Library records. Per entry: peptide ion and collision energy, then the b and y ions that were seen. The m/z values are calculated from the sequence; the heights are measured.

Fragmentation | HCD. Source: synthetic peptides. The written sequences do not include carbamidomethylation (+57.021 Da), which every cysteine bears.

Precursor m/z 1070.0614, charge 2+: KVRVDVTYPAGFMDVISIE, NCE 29
(148.060, 10) y1
(261.145, 13) y2
(348.177, 8) y3
(461.261, 5) y4
(593.833, 5) b11 2+
(598.367, 12) b5
(667.367, 17) b12 2+
(697.436, 8) b6
(732.887, 10) b13 2+
(790.401, 100) b14 2+
(798.483, 12) b7
(839.935, 89) b15 2+
(896.477, 56) b16 2+
(939.993, 46) b17 2+
(961.547, 65) b8
(996.535, 28) b18 2+
(1129.636, 11) b10
(1178.576, 13) y11
(1186.658, 7) b11
(1333.726, 6) b12

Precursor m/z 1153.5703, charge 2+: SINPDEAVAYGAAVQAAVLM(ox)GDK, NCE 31
(147.113, 25) y1
(201.123, 39) b2
(315.166, 34) b3
(319.161, 38) y3
(466.197, 34) y4
(579.281, 94) y5
(656.289, 21) b6
(678.349, 46) y6
(727.326, 40) b7
(749.386, 40) y7
(820.423, 49) y8
(826.394, 29) b8
(897.431, 17) b9
(948.482, 47) y9
(1047.550, 35) y10
(1060.495, 11) b10
(1118.587, 39) y11
(1189.625, 22) y12
(1246.646, 100) y13
(1409.709, 63) y14
(1579.815, 21) y16

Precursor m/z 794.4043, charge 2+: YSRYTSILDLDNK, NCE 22
(147.113, 9) y1
(261.156, 100) y2
(376.183, 28) y3
(407.204, 6) b3
(489.267, 57) y4
(604.294, 7) y5
(717.378, 7) y6
(871.431, 22) b7
(984.515, 26) b8
(1099.542, 61) b9
(1212.626, 21) b10
(1327.653, 62) b11
(1441.696, 8) b12

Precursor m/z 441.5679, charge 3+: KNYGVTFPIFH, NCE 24
(136.074, 1) Y immonium
(156.077, 15) y1
(243.145, 2) b2
(257.145, 61) y4 2+
(281.653, 1) b5 2+
(303.145, 25) y2
(330.679, 11) y5 2+
(332.177, 7) b6 2+
(381.203, 1) y6 2+
(406.208, 2) b3
(416.229, 8) y3
(454.237, 1) b8 2+
(463.230, 12) b4
(513.282, 100) y4
(562.298, 26) b5
(660.350, 12) y5
(663.346, 40) b6
(761.398, 4) y6
(810.414, 9) b7

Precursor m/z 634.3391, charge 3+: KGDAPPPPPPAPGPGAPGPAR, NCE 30
(175.119, 8) y1
(235.124, 5) b5 2+
(249.145, 4) y5 2+
(283.650, 63) b6 2+
(332.177, 91) b7 2+
(361.701, 60) y8 2+
(372.188, 6) b4
(380.703, 60) b8 2+
(390.212, 10) y9 2+
(429.229, 24) b9 2+
(438.738, 100) y10 2+
(469.241, 26) b5
(477.756, 8) b10 2+
(497.283, 47) y5
(513.274, 6) b11 2+
(566.293, 13) b6
(568.320, 5) y6
(571.309, 18) y13 2+
(619.836, 6) y14 2+
(625.342, 17) y7
(663.346, 7) b7
(722.394, 31) y8
(760.399, 17) b8
(779.416, 28) y9
(876.469, 63) y10
(947.506, 11) y11
(1025.542, 71) b11
(1044.558, 26) y12
(1141.611, 11) y13
(1179.616, 6) b13

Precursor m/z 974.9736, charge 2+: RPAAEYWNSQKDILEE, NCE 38
(148.060, 5) y1
(254.161, 13) b2
(277.103, 3) y2
(325.198, 6) b3
(390.187, 3) y3
(396.235, 10) b4
(494.735, 10) b8 2+
(525.278, 45) b5
(538.251, 13) b9 2+
(666.328, 4) b11 2+
(688.341, 62) b6
(723.842, 100) b12 2+
(746.393, 3) y6
(780.384, 10) b13 2+
(874.421, 55) b7
(961.484, 5) y8
(988.464, 53) b8
(1075.496, 35) b9
(1203.554, 53) b10
(1331.649, 10) b11
(1446.676, 15) b12

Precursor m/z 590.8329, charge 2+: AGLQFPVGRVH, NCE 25
(156.077, 12) y1
(242.150, 12) b3
(255.145, 2) y2
(332.698, 1) y6 2+
(370.208, 17) b4
(406.232, 4) y7 2+
(411.246, 2) y3
(463.764, 1) b9 2+
(468.268, 7) y4
(470.262, 6) y8 2+
(517.277, 19) b5
(526.804, 6) y9 2+
(555.314, 3) y10 2+
(567.336, 3) y5
(614.330, 1) b6
(664.389, 100) y6
(713.398, 2) b7
(811.457, 37) y7
(926.521, 3) b9
(939.516, 5) y8
(1025.589, 11) b10

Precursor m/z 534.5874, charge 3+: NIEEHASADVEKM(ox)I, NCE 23
(132.102, 4) y1
(228.134, 22) b2
(279.137, 5) y2
(312.143, 1) b5 2+
(318.175, 5) y5 2+
(347.661, 2) b6 2+
(357.177, 1) b3
(375.689, 4) y6 2+
(391.177, 2) b7 2+
(407.232, 4) y3
(426.696, 1) b8 2+
(484.209, 5) b9 2+
(533.744, 2) b10 2+
(536.275, 13) y4
(558.771, 4) y10 2+
(623.293, 9) y11 2+
(635.343, 6) y5
(662.312, 2) b12 2+
(687.814, 100) y12 2+
(735.830, 5) b13 2+
(744.356, 8) y13 2+
(750.370, 9) y6
(821.407, 3) y7
(852.385, 1) b8
(967.412, 4) b9
(979.477, 1) y9
(1195.523, 1) b11
(1323.618, 1) b12

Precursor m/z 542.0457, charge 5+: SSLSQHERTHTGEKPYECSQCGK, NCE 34
(147.113, 26) y1
(175.071, 98) b2
(204.134, 50) y2
(364.165, 76) y3
(564.726, 48) y9 2+
(579.255, 77) y5
(628.774, 20) y10 2+
(689.639, 27) y17 3+
(735.325, 100) y18 3+
(739.286, 72) y6
(772.329, 54) y13 2+
(778.011, 22) y19 3+
(868.329, 39) y7
(1128.445, 45) y9

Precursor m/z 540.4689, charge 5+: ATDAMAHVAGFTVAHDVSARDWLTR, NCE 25
(173.092, 100) b2
(175.119, 11) y1
(288.119, 16) b3
(359.156, 5) b4
(452.565, 20) y11 3+
(476.244, 19) y12 3+
(509.267, 21) y13 3+
(542.950, 14) y14 3+
(552.301, 14) y9 2+
(591.973, 5) y15 3+
(609.815, 25) y10 2+
(610.980, 24) y16 3+
(634.659, 62) y17 3+
(667.682, 24) y18 3+
(678.344, 58) y11 2+
(713.368, 34) y19 3+
(713.863, 56) y12 2+
(737.047, 20) y20 3+
(763.397, 23) y13 2+
(813.921, 9) y14 2+
(951.484, 9) y17 2+

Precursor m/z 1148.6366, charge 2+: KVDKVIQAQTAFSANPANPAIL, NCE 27
(245.186, 12) y2
(413.276, 83) y4
(527.319, 15) y5
(695.409, 34) y7
(801.436, 28) b15 2+
(811.504, 14) b7
(882.541, 15) b8
(885.481, 28) b17 2+
(942.502, 100) b18 2+
(1026.547, 48) b20 2+
(1083.089, 51) b21 2+
(1111.647, 17) b10
(1182.684, 20) b11
(1329.753, 22) b12
(1487.822, 14) b14
(1601.865, 41) b15
(1769.954, 19) b17
(1883.997, 27) b18

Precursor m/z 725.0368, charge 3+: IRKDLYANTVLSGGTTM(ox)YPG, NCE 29
(173.092, 100) y2
(270.192, 2) b2
(336.155, 13) y3
(487.775, 2) b8 2+
(513.314, 2) b4
(538.298, 5) b9 2+
(587.833, 5) b10 2+
(644.375, 7) b11 2+
(687.891, 6) b12 2+
(744.912, 5) b14 2+
(795.436, 5) b15 2+
(845.960, 5) b16 2+
(860.499, 3) b7
(919.477, 15) b17 2+
(974.542, 2) b8
(1001.009, 7) b18 2+
(1075.589, 3) b9
(1174.658, 5) b10
(1287.742, 4) b11
(1374.774, 3) b12